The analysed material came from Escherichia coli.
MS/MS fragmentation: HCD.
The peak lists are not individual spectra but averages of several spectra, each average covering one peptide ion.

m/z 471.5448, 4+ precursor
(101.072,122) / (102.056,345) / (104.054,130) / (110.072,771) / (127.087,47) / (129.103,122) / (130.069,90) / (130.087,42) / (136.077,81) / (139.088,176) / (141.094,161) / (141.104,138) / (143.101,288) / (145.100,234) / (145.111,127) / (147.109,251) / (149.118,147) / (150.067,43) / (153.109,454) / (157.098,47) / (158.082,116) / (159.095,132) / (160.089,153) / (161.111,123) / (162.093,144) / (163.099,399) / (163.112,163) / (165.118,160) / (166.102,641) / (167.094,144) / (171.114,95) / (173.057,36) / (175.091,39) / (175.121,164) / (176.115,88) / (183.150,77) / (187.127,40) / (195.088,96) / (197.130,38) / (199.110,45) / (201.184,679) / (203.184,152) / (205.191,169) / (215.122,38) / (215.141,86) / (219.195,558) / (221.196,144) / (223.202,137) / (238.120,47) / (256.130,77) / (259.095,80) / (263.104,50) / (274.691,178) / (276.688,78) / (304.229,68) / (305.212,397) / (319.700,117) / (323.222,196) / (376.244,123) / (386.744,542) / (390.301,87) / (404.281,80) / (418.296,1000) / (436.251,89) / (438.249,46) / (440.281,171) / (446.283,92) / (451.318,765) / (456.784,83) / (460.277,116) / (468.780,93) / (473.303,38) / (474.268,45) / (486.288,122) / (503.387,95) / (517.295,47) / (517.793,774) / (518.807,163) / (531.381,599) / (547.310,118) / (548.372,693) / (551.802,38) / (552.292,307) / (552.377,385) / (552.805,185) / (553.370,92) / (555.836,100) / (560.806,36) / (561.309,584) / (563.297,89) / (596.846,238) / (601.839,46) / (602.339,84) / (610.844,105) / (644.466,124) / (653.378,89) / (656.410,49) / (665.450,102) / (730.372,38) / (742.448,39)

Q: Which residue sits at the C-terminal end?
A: The residue is lysine (K).

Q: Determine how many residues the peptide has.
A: The peptide has 12 residues.

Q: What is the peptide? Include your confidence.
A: [iTRAQ8plex]-LLIEPTGLGHPK[iTRAQ8plex]
Assignment confidence: 0.99

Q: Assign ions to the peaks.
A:
102.056 E immonium
110.072 H immonium
238.120 int PTG-18
256.130 int PTG
274.691 y(2)^2
305.212 cleaved tag
390.301 a(1)
418.296 b(1)
451.318 y(1)
456.784 y(6)^2
503.387 a(2)
531.381 b(2)
547.310 y(8)-17^2
548.372 y(2)
555.836 y(8)^2
563.297 int PTGLGH
644.466 b(3)
742.448 y(4)

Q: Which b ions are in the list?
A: b1, b2 and b3.